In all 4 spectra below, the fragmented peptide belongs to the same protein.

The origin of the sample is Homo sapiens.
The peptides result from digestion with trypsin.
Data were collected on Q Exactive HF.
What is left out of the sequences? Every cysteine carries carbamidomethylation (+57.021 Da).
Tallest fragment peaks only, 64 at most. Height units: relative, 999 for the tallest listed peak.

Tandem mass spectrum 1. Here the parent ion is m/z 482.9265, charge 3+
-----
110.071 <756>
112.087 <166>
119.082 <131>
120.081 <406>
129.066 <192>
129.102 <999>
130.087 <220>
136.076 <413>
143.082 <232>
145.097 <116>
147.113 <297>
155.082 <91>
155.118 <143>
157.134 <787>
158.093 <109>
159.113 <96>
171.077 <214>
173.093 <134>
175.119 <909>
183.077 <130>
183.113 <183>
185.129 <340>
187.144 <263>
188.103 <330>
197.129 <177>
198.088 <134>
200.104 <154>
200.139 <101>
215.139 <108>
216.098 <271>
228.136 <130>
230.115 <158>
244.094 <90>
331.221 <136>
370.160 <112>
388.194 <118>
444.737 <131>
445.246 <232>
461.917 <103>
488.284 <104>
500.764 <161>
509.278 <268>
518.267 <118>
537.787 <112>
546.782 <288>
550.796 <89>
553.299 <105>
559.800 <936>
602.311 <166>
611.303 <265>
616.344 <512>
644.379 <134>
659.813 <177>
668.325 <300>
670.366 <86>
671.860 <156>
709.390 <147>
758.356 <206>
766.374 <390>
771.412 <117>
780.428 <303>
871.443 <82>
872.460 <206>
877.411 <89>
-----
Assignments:
- y1, 175.12
- y2, 331.22
- y7^2, 445.25
- y8^2, 509.28
- y9^2, 559.80
- y10^2, 616.34
- b2, 216.10
- y1-17, 158.09
- y5-17, 670.37
- y6-17, 771.41
- y7-17, 872.46
- y8-17^2, 500.76
- y9-18^2, 550.80
- b2-18, 198.09
- a2, 188.10
- imm(R-17), 112.09
Ranked matches:
- NTLTQTTENLRR, probability 99%

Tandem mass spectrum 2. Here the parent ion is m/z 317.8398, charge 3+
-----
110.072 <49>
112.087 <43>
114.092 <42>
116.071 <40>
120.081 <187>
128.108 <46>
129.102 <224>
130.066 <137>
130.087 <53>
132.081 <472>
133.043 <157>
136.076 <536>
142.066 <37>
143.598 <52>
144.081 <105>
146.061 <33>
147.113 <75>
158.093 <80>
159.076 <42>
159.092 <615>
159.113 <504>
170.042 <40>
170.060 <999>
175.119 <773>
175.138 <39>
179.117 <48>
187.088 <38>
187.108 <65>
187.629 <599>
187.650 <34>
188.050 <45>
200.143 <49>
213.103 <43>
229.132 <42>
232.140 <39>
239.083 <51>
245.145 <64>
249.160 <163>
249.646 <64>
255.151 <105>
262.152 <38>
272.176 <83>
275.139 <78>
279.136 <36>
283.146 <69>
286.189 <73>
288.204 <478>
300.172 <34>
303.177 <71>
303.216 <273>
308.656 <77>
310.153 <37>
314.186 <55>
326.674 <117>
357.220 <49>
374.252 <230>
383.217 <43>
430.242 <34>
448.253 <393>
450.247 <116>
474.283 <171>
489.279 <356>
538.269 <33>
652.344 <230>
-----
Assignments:
- y1, 175.12
- y2, 303.22
- y3, 374.25
- y3^2, 187.63
- y4, 489.28
- y4^2, 245.15
- y5, 652.34
- y5^2, 326.67
- y6^2, 383.22
- b2, 300.17
- y1-17, 158.09
- y2-17, 286.19
- y2-17^2, 143.60
- y3-17^2, 179.12
- a2, 272.18
- imm(R-17), 112.09
- imm(Y), 136.08
- imm(W), 159.09
Ranked matches:
- WLYDAKR, probability 99%

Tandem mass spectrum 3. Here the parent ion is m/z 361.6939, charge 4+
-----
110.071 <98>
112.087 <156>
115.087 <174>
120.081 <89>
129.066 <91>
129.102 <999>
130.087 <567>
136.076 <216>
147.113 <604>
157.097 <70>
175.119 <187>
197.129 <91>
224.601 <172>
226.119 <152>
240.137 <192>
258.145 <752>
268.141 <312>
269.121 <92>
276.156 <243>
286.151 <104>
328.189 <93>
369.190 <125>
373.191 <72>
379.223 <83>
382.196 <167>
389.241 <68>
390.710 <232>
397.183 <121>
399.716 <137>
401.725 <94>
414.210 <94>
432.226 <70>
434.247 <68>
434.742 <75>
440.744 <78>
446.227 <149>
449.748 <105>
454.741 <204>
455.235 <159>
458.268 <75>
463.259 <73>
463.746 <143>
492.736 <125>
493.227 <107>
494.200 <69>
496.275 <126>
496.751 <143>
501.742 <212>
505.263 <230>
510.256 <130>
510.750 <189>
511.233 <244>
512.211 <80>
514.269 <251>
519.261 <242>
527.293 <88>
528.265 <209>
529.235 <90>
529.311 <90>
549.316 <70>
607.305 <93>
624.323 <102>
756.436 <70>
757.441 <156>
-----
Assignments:
- y1, 147.11
- y2, 276.16
- y3, 389.24
- y6^2, 401.73
- y7^2, 458.27
- b2, 286.15
- b4, 529.24
- b6^2, 399.72
- b7^2, 463.75
- b8^2, 528.27
- y1-18, 129.10
- y1-17, 130.09
- y2-18, 258.15
- y7-17^2, 449.75
- b2-18, 268.14
- b2-17, 269.12
- b3-18, 397.18
- b4-18, 511.23
- b4-17, 512.21
- b6-18^2, 390.71
- b7-18^2, 454.74
- b7-17^2, 455.24
- b8-18^2, 519.26
- int(RQE), 414.21
- int(LRQE), 527.29
- imm(R-17), 112.09
Ranked matches:
- ERENLRQEIEK, probability 99%

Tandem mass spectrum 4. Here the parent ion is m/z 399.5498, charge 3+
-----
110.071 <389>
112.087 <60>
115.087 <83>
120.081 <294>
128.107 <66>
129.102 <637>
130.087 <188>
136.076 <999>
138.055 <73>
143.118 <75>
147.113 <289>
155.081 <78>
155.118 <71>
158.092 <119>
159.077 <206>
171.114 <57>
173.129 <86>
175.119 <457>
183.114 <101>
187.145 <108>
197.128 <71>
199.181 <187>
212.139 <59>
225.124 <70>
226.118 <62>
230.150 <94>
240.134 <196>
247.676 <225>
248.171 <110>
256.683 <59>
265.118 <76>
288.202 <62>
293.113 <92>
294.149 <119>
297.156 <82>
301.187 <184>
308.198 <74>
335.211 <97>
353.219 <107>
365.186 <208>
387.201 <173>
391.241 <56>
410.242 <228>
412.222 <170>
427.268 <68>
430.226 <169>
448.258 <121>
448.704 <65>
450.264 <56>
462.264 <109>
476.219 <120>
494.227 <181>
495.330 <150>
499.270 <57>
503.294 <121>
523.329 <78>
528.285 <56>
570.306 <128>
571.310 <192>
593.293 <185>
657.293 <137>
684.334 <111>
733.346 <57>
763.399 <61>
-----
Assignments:
- y1, 147.11
- y2, 294.15
- y3, 365.19
- y4, 494.23
- y5, 657.29
- b4, 427.27
- y1-18, 129.10
- y1-17, 130.09
- y2-64, 230.15
- y3-64, 301.19
- y4-18, 476.22
- y5-64, 593.29
- y7-64, 763.40
- b2-17, 240.13
- b2-18^2, 120.08
- b3-17, 353.22
- b4-17, 410.24
- b5-17, 523.33
- imm(Y), 136.08
Ranked matches:
- QKLGIYEAM(ox)K, probability 99%

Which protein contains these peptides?
Desmoplakin (DSP, P15924).